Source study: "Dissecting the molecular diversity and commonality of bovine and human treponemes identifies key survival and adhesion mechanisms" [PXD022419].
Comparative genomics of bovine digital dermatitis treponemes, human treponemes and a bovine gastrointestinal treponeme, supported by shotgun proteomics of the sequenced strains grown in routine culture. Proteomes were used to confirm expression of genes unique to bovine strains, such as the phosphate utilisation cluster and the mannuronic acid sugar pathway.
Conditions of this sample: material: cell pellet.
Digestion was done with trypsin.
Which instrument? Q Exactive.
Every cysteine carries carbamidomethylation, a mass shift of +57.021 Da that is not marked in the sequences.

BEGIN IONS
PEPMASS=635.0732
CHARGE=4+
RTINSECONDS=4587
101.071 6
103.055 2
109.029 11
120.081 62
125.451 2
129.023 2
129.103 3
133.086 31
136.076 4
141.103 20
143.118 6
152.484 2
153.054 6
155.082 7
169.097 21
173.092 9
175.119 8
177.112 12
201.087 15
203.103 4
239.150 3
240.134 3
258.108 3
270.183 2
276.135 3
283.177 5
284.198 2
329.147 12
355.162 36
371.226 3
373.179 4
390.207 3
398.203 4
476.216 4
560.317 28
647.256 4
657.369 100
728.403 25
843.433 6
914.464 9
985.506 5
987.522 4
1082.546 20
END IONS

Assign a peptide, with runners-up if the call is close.
AEQFFDSTFVGILPAADAPGINTR (99%)

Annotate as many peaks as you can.
101.071 Q immonium, 120.081 F immonium, 141.103 int. PA-CO, 155.082 int. PG, 169.097 int. PA, 173.092 a2, 175.119 y1, 201.087 b2, 240.134 int. PAA, 258.108 int. EQ, 270.183 int. VGI, 276.135 int. QF, 284.198 int. GIL, 329.147 b3, 355.162 int. PAAD, 373.179 y3-NH3, 390.207 y3, 476.216 b4, 560.317 y5, 657.369 y6, 728.403 y7, 843.433 y8, 914.464 y9, 985.506 y10, 1082.546 y11

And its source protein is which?
Copper resistance protein NlpE (FUT82_04505, A0AAE6IS49, Treponema phagedenis), residues 35 to 58; the same sequence is also encoded elsewhere (other genes: 1).